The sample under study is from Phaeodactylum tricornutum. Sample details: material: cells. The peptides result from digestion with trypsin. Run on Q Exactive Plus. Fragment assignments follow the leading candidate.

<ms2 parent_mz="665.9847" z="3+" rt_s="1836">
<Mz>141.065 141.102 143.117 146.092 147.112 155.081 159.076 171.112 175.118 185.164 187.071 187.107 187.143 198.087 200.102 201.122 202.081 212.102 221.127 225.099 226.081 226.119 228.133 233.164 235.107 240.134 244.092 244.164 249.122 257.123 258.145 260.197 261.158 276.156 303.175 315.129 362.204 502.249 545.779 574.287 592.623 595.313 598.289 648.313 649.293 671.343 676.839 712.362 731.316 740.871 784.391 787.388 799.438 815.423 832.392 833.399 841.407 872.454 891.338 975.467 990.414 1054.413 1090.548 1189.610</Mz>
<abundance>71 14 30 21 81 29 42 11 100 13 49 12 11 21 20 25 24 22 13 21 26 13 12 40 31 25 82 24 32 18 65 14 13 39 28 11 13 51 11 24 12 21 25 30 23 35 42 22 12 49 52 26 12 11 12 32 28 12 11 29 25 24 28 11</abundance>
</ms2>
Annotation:
y1 +K 147.112
y2 +E 276.156
y4 +PE 502.249
y7 +PST 787.388
y9 +FR 1090.548
y9(2+) 545.779
y10 +V 1189.610
y10(2+) 595.313
y11(2+) +Y 676.839
y12(2+) +A 712.362
y13(2+) +G 740.871
y14(2+) +S 784.391
y15(2+) +N 841.407
b2 +AD 187.071
b3 +Q 315.129
y2-H2O 258.145
a2 159.076
Shortlist:
1) ADQNSGAYVFRPSTPEEK (99%)
Modifications: none | Precursor error: -0.6 ppm | Cleavages seen: 12 of 17 | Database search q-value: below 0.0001 | Source protein: Alpha-mannosidase (PHATR_52108, B5Y3K7) | Location: 634-651 | Order not fixed by the main ion series: A1-D2, F10-R11, P12-T14, P15-E16